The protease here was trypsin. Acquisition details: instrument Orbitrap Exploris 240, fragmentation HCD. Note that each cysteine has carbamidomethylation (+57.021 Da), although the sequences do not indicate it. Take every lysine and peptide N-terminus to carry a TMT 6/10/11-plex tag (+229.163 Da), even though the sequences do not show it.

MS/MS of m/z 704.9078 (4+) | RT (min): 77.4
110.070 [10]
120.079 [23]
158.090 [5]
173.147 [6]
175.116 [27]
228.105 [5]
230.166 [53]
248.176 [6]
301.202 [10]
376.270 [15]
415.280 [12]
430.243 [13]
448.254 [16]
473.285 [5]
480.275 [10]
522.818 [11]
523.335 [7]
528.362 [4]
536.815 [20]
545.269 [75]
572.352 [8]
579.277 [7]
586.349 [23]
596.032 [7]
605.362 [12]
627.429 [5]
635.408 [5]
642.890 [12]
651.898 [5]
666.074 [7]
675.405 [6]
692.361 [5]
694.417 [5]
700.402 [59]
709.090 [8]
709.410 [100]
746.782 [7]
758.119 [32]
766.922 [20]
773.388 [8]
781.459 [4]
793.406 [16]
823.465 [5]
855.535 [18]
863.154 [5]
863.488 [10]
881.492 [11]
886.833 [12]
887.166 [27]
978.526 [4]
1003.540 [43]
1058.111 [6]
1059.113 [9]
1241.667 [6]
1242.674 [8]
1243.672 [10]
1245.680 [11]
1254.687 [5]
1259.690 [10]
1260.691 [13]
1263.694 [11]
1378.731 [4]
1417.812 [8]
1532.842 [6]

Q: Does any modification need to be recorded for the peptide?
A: Yes, the peptide is modified: deamidation on N3 and deamidation on N9.

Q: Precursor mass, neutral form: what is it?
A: First m/z − 1.00728, then × 4: 2815.602 Da.

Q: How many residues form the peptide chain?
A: The peptide has 19 residues.

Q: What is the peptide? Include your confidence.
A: {"AEN[Deamidated]GKLVIN[Deamidated]GKPITIFQER": "99%"}

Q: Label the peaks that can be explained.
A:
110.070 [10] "none"
120.079 [23] "F immonium"
158.090 [5] "y1-NH3+"
173.147 [6] "none"
175.116 [27] "y1+"
228.105 [5] "none"
230.166 [53] "tag ion"
248.176 [6] "none"
301.202 [10] "b1+"
376.270 [15] "none"
415.280 [12] "internal GK"
430.243 [13] "b2+"
448.254 [16] "none"
473.285 [5] "none"
480.275 [10] "b5++"
522.818 [11] "none"
523.335 [7] "none"
528.362 [4] "internal GKL"
536.815 [20] "b6++"
545.269 [75] "b3+"
572.352 [8] "none"
579.277 [7] "y4+"
586.349 [23] "b7++"
596.032 [7] "none"
605.362 [12] "b11+++"
627.429 [5] "internal GKLV"
635.408 [5] "none"
642.890 [12] "b8++"
651.898 [5] "none"
666.074 [7] "none"
675.405 [6] "b13+++"
692.361 [5] "y5+"
694.417 [5] "none"
700.402 [59] "b9++"
709.090 [8] "b14+++"
709.410 [100] "y10++"
746.782 [7] "b15+++"
758.119 [32] "y16+++"
766.922 [20] "y11++"
773.388 [8] "none"
781.459 [4] "none"
793.406 [16] "y6+"
823.465 [5] "y12++"
855.535 [18] "none"
863.154 [5] "none"
863.488 [10] "none"
881.492 [11] "none"
886.833 [12] "none"
887.166 [27] "none"
978.526 [4] "none"
1003.540 [43] "y8+"
1058.111 [6] "none"
1059.113 [9] "none"
1241.667 [6] "none"
1242.674 [8] "none"
1243.672 [10] "none"
1245.680 [11] "none"
1254.687 [5] "none"
1259.690 [10] "none"
1260.691 [13] "none"
1263.694 [11] "none"
1378.731 [4] "none"
1417.812 [8] "y10+"
1532.842 [6] "y11+"

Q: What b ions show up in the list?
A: b1, b2, b3, b5, b6, b7, b8, b9, b11, b13, b14 and b15.

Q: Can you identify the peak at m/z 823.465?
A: m/z 823.465, ion y12++, the last 12 residues (INGKPITIFQER), charge 2+.

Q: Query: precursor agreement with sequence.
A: A theoretical m/z of 704.9177 puts the error at -14.0 ppm.

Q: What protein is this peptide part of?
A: Glyceraldehyde-3-phosphate dehydrogenase (Gapdh, P16858), residues 60 to 78 (shared; other genes: 2).